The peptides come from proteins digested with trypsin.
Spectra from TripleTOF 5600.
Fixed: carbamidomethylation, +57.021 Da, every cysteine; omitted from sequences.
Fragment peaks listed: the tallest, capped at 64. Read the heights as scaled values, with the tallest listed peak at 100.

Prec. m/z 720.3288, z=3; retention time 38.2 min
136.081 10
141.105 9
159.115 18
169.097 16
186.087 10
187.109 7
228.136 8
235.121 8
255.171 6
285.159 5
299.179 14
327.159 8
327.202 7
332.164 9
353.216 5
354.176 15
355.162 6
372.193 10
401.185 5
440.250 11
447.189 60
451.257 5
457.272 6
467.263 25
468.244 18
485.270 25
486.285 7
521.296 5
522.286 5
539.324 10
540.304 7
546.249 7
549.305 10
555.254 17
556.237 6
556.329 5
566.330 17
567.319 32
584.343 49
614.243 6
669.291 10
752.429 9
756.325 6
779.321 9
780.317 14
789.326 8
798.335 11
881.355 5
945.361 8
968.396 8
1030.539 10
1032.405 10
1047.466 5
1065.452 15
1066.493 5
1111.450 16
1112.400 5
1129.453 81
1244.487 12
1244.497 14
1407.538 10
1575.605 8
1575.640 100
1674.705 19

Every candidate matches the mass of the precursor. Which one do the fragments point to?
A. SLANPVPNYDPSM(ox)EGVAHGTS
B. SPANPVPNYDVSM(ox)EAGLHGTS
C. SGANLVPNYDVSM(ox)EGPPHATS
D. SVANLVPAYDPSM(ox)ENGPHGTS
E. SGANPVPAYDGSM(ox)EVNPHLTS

D; SVANLVPAYDPSM(ox)ENGPHGTS.

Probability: 0.99
Assignments:
a2+ 159.115
b2-H2O+ 169.097
AN internal 186.087
b2+ 187.109
NL internal 228.136
PH internal 235.121
NLV internal 327.202
b4-H2O+ 354.176
b4-NH3+ 355.162
b4+ 372.193
y4+ 401.185
PAYD internal 447.189
b5-H2O+ 467.263
b5-NH3+ 468.244
b5+ 485.270
y6+ 555.254
y11-H2O++ 556.237
b6-H2O+ 566.330
b6-NH3+ 567.319
b6+ 584.343
y12-NH3++ 614.243
y7+ 669.291
b8+ 752.429
y15-H2O++ 779.321
y8-H2O+ 780.317
y8+ 798.335
y9+ 945.361
b10+ 1030.539
y10+ 1032.405
y11-CH4SO+ 1065.452
y11-H2O+ 1111.450
y11+ 1129.453
y12+ 1244.487
y13+ 1407.538
y15+ 1575.640
y16+ 1674.705